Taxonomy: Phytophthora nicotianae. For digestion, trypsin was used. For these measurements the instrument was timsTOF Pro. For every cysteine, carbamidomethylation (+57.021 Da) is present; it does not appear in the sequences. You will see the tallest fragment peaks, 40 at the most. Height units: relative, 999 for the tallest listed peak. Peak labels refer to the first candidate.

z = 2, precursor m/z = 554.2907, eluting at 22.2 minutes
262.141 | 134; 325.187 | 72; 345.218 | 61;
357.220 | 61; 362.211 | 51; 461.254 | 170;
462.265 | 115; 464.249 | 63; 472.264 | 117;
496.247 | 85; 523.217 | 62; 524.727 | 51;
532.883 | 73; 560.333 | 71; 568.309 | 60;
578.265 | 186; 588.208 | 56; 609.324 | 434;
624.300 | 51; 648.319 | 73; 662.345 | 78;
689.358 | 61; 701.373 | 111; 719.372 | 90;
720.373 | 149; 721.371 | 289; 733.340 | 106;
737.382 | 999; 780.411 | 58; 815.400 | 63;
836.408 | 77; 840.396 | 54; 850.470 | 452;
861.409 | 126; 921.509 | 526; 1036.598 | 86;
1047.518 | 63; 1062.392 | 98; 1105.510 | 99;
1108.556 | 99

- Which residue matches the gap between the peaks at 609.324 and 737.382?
  The residue matching the gap of 128.058 is glutamine (Q), residue mass 128.059.

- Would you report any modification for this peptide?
  No reportable modification.

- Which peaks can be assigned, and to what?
  y2 = 262.141; y4 = 462.265; y5 = 609.324; y6 = 737.382; y7 = 850.470; y8 = 921.509; y8^2+ = 461.254; y6-18 = 719.372

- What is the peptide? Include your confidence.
  1. ADAIQFTVDK - firm, 99%

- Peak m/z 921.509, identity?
  Ion y8 is the peak at m/z 921.509: the last 8 residues (AIQFTVDK), charge 1+.

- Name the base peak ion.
  The peak at m/z 737.382 is assigned to y6, which represents the last 6 residues (QFTVDK), charge 1+.